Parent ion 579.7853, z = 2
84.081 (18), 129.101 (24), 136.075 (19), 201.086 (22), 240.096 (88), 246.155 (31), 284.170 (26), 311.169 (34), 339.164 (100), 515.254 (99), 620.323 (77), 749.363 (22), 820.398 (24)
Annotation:
- 284.170: y2 +HK
- 620.323: y6
- 749.363: y7 +E
- 820.398: y8 +A
- 240.096: b2 +(pyro)-QQ
- 339.164: b3 +V
- 129.101: y1-H2O
- 311.169: a3
- 201.086: internal AE
- 84.081: immonium K-NH3
Top hit: (pyro)-QQVAEGAAHHK - 99%
PTMs: cyclisation to pyroglutamate on the N-terminus
Formula: C49H75N17O16
Error: -1.5 ppm
Backbone bonds with an ion: 5 of 10
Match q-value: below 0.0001
Protein match: Myo-inositol transporter 2 (ITR2, P30606)
Observed mass: 1157.556 Da
Residues whose order the peaks leave open: Q1-Q2, G6-H9, H10-K11

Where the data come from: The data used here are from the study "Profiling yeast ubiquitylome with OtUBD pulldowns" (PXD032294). Sample organism: Saccharomyces cerevisiae. Cleavage enzyme: trypsin. Instrument of acquisition: Q Exactive.